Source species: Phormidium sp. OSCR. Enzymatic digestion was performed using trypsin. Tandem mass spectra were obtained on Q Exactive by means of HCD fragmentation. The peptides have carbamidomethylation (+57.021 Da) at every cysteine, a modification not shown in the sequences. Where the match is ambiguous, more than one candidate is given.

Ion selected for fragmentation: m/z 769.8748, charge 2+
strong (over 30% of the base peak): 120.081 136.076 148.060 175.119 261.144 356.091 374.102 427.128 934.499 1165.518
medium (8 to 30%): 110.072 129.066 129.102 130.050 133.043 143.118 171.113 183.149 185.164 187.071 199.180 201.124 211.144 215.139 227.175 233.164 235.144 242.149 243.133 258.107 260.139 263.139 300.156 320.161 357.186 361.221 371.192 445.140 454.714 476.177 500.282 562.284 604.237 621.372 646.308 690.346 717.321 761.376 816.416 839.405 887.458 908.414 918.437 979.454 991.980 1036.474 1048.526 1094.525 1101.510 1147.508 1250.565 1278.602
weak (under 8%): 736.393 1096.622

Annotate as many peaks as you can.
y1 = 148.060, y2 = 261.144, b2 = 263.139, b3 = 320.161, b5 = 562.284, b6 = 690.346, b7 = 761.376, b8 = 908.414, b9 = 979.454, b10 = 1036.474, b11 = 1165.518, b12 = 1278.602, y1-H2O = 130.050, y2-H2O = 243.133, b11-H2O = 1147.508, a2 = 235.144, internal AGE = 258.107, internal GLE = 300.156, internal LEQ = 371.192, internal EQAM[Oxidation] = 476.177, imm(Y) = 136.076

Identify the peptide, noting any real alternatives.
VYGLEQAM[Oxidation]AGELLE
Confidence: confident

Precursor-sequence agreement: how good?
Error in ppm: +1.1 (calculated m/z 769.8740).

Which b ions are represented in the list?
b2, b3, b5, b6, b7, b8, b9, b10, b11 and b12.

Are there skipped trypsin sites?
None present.